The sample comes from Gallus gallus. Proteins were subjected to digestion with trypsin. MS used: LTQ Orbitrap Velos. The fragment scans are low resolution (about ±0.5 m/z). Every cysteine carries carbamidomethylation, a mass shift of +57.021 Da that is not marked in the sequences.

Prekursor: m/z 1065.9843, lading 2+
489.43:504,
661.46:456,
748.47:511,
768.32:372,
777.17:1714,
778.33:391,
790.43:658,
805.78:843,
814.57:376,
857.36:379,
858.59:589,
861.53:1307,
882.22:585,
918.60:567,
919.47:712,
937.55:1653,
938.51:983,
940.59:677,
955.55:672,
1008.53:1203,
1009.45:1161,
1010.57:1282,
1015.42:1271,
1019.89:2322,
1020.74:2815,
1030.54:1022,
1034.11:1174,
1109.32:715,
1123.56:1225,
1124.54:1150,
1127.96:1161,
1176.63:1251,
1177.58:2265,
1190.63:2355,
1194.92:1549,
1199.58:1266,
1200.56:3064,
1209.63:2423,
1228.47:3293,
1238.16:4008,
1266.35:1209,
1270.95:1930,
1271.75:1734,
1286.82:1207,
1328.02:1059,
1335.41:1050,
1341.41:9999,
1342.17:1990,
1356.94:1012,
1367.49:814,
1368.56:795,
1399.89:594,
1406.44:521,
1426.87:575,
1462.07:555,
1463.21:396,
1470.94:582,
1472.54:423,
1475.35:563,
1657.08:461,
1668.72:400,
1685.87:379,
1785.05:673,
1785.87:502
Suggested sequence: (+42.01)-ADAFGDELFSVFEGDAATAR
Certainty: confident, 99%
Modified residues: acetylation on the N-terminus; Formula: C94H135N23O34; Measured neutral mass: 2129.954 Da
Interpreted peaks:
489.43 → y5
661.46 → y7
790.43 → y8
937.55 → y9
1123.56 → y11
1270.95 → y12
814.57 → y15^2+
748.47 → b7
861.53 → b8
1008.53 → b9
1341.41 → b12
1470.94 → b13
1785.05 → b17
919.47 → y9-H2O
1176.63 → b11-H2O
1685.87 → a16
938.51 → y9 13C
1785.87 → b17 13C